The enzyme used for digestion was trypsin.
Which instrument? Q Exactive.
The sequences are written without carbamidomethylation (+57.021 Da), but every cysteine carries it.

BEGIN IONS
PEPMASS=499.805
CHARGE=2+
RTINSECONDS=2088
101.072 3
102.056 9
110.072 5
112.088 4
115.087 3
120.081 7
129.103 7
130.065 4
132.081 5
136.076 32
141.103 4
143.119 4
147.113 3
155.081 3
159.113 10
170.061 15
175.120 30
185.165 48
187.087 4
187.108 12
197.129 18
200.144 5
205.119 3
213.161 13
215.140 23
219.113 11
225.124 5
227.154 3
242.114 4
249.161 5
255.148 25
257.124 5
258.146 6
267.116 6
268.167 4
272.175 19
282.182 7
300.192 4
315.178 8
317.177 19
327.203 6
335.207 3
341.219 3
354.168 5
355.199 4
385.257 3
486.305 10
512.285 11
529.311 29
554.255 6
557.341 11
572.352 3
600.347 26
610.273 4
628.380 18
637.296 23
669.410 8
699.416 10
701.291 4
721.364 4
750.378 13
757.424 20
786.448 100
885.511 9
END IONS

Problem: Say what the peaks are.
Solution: [(175.120, "y1"), (529.311, "y5"), (600.347, "y6"), (699.416, "y7"), (786.448, "y8"), (885.511, "y9"), (213.161, "b2"), (300.192, "b3"), (512.285, "y5-NH3"), (282.182, "b3-H2O"), (185.165, "a2"), (242.114, "int. PSG"), (258.146, "int. SVA"), (268.167, "int. VAP"), (355.199, "int. SVAP"), (112.088, "imm(R-NH3)")]

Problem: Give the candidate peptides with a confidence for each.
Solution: IVSVAPSGIR
Conf.: 0.99
Likely interfering peptide: EIEAATLPR/2 at m/z 500.28, with y3 385.257, y4 486.305, y5 557.341, y6 628.380, y7 757.424